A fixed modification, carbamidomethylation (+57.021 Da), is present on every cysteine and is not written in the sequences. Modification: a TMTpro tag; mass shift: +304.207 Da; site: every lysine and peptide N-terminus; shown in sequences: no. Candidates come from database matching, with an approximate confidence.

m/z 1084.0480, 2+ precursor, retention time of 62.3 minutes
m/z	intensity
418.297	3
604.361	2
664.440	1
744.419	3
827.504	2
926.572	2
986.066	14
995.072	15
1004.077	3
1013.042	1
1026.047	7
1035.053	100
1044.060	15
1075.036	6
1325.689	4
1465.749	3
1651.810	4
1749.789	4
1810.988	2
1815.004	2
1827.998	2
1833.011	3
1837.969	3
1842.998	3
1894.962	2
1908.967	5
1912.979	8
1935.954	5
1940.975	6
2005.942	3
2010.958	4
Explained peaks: 418.30: b1; 604.36: b3; 664.44: y3; 744.42: b5-H3PO4; 827.50: y4; 926.57: y5; 1035.05: parent-H3PO4^2; 1075.04: parent-H2O^2; 1325.69: y8; 1465.75: y10-H3PO4; 1651.81: y12-H3PO4; 1749.79: y12; 1837.97: b11-H3PO4; 1935.95: b11
Possible peptides:
1. IGEGT(+79.97)Y(+79.97)GVVYKGR	almost certain, 99%
Mods: phosphorylation on T5 and phosphorylation on Y6
Explained intensity: 60%
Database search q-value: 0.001
From protein: Cyclin-dependent kinase 1 (CDK1, P06493)
Protein positions: 10-22
Species: Homo sapiens
Measured neutral mass: 2166.081 Da
Order not fixed by the main ion series: G2-E3, G4-T5, Y6-V8, G12-R13

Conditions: The origin of the sample is Homo sapiens. Recorded for this sample: strain: NCI-H358; material: cells; mixed: parental and AMG510-resistant cells, untreated or AMG510-treated, 3 replicates each. The peptides come from proteins digested with trypsin. Which instrument? Q Exactive.